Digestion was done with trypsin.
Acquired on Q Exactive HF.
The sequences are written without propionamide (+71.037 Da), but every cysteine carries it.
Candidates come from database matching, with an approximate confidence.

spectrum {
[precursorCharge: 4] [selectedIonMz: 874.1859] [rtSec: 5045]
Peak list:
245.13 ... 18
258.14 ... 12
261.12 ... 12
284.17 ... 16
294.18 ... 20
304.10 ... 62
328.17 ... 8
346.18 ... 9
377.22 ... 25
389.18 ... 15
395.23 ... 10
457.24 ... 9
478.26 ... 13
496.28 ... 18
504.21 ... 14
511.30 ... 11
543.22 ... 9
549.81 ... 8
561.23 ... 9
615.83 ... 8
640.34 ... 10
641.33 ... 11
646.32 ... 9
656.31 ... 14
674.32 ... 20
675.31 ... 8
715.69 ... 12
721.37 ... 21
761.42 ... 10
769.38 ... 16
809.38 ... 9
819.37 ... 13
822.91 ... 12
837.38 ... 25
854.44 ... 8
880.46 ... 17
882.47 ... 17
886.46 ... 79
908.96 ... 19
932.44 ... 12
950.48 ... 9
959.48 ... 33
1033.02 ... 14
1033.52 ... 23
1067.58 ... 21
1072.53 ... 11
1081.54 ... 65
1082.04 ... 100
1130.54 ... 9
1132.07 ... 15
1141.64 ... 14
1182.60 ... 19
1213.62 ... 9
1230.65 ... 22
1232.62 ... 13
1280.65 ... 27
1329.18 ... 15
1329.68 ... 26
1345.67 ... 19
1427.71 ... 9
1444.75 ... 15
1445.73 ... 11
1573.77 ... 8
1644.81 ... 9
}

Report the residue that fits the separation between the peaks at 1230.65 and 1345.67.
Observed 115.02, residue mass 115.03, matched to aspartate (D).

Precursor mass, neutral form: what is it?
Take the m/z, subtract 1.00728, multiply what remains by 4, and you get 3492.714 Da.

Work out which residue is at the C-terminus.
K, that is, lysine.

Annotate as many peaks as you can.
y2 +HK 284.17, y4 +NL 511.30, y5 +E 640.34, y6 +E 769.38, y7 +L 882.47, y9 +GK 1067.58, y10 +Y 1230.65, y10++ 615.83, y11 +D 1345.67, y12 +V 1444.75, y13 +E 1573.77, y14 +A 1644.81, y14++ 822.91, y16++ +AT 908.96, y17++ +T 959.48, y18++ +F 1033.02, y19++ +P 1081.54, y19+++ 721.37, y20++ +T 1132.07, y21++ +T 1182.60, y23++ +PV 1280.65, y24++ +P 1329.18, y24+++ 886.46, b3 +GMD 304.10, b5 +LS 504.21, b6 +G 561.23, b7 +I 674.32, b8 +Y 837.38, b11 +PPV 1130.54, b27++ 1427.71, y10-NH3 1213.62, y17-H2O++ 950.48, y19-H2O++ 1072.53, b6-H2O 543.22, b7-H2O 656.31, b8-H2O 819.37, a7 646.32, internal PF 245.13, internal LSG 258.14, internal YP 261.12, internal PPV 294.18, internal TPF-H2O 328.17, internal TPF 346.18, internal PPVT 395.23, internal YPPV 457.24, internal PPVTT 496.28, y18++ M+1 1033.52, y19++ M+1 1082.04, y24++ M+1 1329.68

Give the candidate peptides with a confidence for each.
GMDLSGIYPPVTTPFTATAEVDYGKLEENLHK
Certainty: confident

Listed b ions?
b3, b5, b6, b7, b8, b11 and b27.

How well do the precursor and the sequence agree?
theoretical_mz=874.1853; error=+0.6 ppm.

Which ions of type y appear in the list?
y2, y4, y5, y6, y7, y9, y10, y11, y12, y13, y14, y16, y17, y18, y19, y20, y21, y23 and y24.

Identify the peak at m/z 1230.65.
m/z 1230.65 is assigned as y10, that is, the last 10 residues (YGKLEENLHK), charge 1+.